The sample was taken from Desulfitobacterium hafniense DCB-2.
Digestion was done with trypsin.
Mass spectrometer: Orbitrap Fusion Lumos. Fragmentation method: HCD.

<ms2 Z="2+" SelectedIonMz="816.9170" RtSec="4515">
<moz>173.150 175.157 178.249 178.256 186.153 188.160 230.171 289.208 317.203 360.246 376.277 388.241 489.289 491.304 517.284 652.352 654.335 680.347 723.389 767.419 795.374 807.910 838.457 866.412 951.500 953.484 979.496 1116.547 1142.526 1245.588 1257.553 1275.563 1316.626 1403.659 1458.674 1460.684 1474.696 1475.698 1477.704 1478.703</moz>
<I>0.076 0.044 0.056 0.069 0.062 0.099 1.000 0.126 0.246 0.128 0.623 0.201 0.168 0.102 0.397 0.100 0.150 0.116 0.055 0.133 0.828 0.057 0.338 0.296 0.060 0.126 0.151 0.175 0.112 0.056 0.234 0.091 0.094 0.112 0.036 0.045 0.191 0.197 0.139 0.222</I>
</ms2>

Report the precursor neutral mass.
That works out to 1631.819 Da: (m/z − 1.00728) × 2.

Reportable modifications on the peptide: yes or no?
Modified: yes (a TMT 6/10/11-plex tag on the N-terminus, dioxidation on M8 and a TMT 6/10/11-plex tag on K10).

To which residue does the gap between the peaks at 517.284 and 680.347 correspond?
gap=163.063; residue=tyrosine (Y); residue mass=163.063

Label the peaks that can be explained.
376.28 y1 +K[TMT6plex], 491.30 y2 +D, 654.34 y3 +M[Dioxidation], 767.42 y4 +L, 838.46 y5 +A, 953.48 y6 +D, 1116.55 y7 +Y, 1245.59 y8 +E, 1316.63 y9 +A, 317.20 b1 +[TMT6plex]-S, 388.24 b2 +A, 517.28 b3 +E, 680.35 b4 +Y, 795.37 b5 +D, 866.41 b6 +A, 979.50 b7 +L, 1142.53 b8 +M[Dioxidation], 1257.55 b9 +D, 289.21 a1, 360.25 a2, 489.29 a3, 652.35 a4, 951.50 a7, 807.91 parent-H2O 2+, 230.17 whole tag

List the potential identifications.
[TMT6plex]-SAEYDALM[Dioxidation]DK[TMT6plex]
Assignment confidence: 90%

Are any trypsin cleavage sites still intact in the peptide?
None present.

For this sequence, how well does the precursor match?
Expected m/z 816.9132; deviation +4.7 ppm.

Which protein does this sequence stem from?
Extracellular solute-binding protein family 5 (Dhaf_3016, B8FZX8), residues 473 to 482.

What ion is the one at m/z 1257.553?
The identity of the m/z 1257.553 peak is b9: the first 9 residues (SAEYDALMD), charge 1+.